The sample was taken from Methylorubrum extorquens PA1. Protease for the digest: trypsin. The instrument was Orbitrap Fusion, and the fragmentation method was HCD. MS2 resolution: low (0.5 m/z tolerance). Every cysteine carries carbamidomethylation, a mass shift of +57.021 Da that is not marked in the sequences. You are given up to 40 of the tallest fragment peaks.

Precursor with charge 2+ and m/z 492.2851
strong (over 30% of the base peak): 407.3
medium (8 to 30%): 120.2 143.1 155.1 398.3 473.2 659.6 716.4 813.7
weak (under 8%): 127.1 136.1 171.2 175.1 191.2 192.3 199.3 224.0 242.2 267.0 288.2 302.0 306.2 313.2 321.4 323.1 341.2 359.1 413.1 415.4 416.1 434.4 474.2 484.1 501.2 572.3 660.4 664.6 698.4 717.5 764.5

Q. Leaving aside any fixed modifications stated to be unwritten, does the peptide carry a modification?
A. Modifications to report: none.

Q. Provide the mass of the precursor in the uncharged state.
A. 982.556 Da, the result of (m/z minus 1.00728) times 2.

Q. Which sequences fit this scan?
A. GIPGSVGGALR, 0.99

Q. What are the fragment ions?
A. 175.1: y1, 288.2: y2, 359.1: y3, 416.1: y4, 473.2: y5, 572.3: y6, 659.6: y7, 716.4: y8, 813.7: y9, 407.3: y9^2+, 171.2: b2, 341.2: y3-18, 698.4: y8-18, 143.1: a2, 398.3: y4-18 or y9-18^2+, 474.2: y5 isotope, 660.4: y7 isotope, 717.5: y8 isotope

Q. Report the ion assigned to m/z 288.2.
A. Peak at m/z 288.2, assigned y2: the last 2 residues (LR), charge 1+.

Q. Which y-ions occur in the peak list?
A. y1, y2, y3, y4, y5, y6, y7, y8 and y9.